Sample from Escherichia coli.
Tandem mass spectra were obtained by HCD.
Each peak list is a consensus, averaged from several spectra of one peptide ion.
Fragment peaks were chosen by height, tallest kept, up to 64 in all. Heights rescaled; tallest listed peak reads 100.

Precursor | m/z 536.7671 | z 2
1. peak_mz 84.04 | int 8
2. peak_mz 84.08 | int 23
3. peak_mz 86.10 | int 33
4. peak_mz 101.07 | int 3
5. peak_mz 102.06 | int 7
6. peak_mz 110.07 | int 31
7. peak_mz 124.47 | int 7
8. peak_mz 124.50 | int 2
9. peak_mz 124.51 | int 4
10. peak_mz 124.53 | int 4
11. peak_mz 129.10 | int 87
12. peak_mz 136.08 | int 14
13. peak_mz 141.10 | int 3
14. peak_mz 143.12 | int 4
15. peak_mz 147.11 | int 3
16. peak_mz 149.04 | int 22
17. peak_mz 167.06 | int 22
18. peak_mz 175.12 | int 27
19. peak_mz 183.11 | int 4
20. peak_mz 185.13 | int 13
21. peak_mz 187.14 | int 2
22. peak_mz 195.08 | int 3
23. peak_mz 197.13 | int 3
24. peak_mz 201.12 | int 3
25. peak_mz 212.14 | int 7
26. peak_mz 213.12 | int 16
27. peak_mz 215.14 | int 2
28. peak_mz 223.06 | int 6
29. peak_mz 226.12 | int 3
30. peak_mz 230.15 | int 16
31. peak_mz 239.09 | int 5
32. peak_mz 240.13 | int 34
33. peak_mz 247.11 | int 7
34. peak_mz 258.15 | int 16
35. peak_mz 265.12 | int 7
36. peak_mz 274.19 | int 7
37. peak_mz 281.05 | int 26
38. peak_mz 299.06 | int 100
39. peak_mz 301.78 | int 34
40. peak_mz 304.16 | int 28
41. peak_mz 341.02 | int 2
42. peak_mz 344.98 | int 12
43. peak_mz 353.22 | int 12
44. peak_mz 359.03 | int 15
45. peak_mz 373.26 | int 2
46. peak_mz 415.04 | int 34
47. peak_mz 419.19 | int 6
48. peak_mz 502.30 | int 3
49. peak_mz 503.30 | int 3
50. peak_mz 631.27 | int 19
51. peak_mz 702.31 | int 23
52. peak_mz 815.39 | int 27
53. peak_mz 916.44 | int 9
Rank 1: [Carbamidomethyl]-VTIAPDDER
Probability correct: 0.99
Molecular formula: C44H73N13O18; Explained intensity: 46%; From protein: tRNA-modifying protein YgfZ (ygfZ, P0ADE8); Taxon: Escherichia coli; Residues the ladder does not order: P5-D6
Assignments: 84.04 [immonium E-H2O]; 86.10 [immonium L/I]; 102.06 [immonium E]; 129.10 [a1]; 175.12 [y1]; 185.13 [int IA]; 187.14 [int TI-CO]; 197.13 [int TI-H2O]; 215.14 [int TI]; 230.15 [a2]; 240.13 [b2-H2O]; 258.15 [b2]; 304.16 [y2]; 353.22 [b3-H2O]; 419.19 [y3]; 631.27 [y5]; 702.31 [y6]; 815.39 [y7]; 916.44 [y8]